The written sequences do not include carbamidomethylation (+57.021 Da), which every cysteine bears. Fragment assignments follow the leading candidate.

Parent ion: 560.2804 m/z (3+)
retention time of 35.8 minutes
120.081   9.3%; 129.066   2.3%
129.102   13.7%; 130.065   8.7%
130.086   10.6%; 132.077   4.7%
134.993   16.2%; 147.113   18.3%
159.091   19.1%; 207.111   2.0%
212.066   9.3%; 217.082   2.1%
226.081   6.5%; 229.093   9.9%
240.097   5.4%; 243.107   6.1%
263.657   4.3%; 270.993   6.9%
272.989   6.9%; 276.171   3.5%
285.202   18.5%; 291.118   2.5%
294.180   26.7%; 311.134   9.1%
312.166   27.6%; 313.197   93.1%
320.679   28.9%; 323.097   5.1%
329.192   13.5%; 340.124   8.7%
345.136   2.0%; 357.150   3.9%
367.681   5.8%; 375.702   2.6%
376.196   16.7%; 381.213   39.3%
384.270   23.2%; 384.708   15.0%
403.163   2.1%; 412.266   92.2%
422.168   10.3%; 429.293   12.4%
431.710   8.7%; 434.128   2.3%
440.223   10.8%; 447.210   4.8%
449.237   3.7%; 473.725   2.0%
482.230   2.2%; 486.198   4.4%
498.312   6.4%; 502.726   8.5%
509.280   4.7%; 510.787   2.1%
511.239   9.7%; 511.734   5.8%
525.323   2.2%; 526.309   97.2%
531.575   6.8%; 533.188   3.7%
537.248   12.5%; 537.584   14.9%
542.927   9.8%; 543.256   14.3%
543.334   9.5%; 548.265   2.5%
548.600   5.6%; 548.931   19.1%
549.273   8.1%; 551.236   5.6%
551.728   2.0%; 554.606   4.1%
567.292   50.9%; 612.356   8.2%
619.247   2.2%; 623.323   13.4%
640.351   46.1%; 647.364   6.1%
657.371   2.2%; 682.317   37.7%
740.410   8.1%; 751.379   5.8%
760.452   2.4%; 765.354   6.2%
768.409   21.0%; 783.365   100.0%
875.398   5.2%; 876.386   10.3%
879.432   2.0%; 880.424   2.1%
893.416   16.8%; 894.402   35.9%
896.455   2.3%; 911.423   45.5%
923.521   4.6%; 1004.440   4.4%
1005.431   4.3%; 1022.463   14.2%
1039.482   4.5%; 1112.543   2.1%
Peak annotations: y1 = 147.113, y2 = 294.180, y3 = 381.213, y4 = 567.292, y5 = 682.317, y6 = 783.365, y7 = 911.423, y8 = 1039.482, b3 = 313.197, b4 = 412.266, b5 = 526.309, b5²⁺ = 263.657, b6 = 640.351, b6²⁺ = 320.679, b7 = 768.409, b7²⁺ = 384.708, b10 = 1112.543, y1-H2O = 129.102, y1-NH3 = 130.086, y2-H2O = 276.171, y6-H2O = 765.354, y7-H2O = 893.416, y7-NH3 = 894.402, y7-H2O²⁺ = 447.210, y8-NH3 = 1022.463, y8-H2O²⁺ = 511.239, y8-NH3²⁺ = 511.734, b5-NH3 = 509.280, b6-NH3 = 623.323, b6-NH3²⁺ = 312.166, b7-NH3 = 751.379, b7-H2O²⁺ = 375.702, b7-NH3²⁺ = 376.196, b8-NH3²⁺ = 440.223, b10-NH3²⁺ = 548.265, a3 = 285.202, a4 = 384.270, a5 = 498.312, a6 = 612.356, a7 = 740.410, precursor-NH3³⁺ = 554.606, int(TD) = 217.082, int(NN) = 229.093, int(NQ) = 243.107, int(NNQ) = 357.150, int(TDW) = 403.163, immonium F = 120.081, immonium W = 159.091
Peptide: RGVVNNQQTDWSFK
Est. probability: 99%
Next best: none close
Modified residues: none; Chemical formula: C73H111N23O23; Monoisotopic mass: 1677.8223 Da; Mass error: -1.8 ppm; Matched intensity: 76%; Bond coverage: 11 of 13; Protein match: Kinesin-like protein KIF9 (KIF9, Q9HAQ2); Organism: Homo sapiens; Precursor neutral mass: 1677.819 Da; Residues the ladder does not order: R1-V3

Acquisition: Species of origin: Homo sapiens. Protein cleavage by trypsin. The data were collected using HCD fragmentation.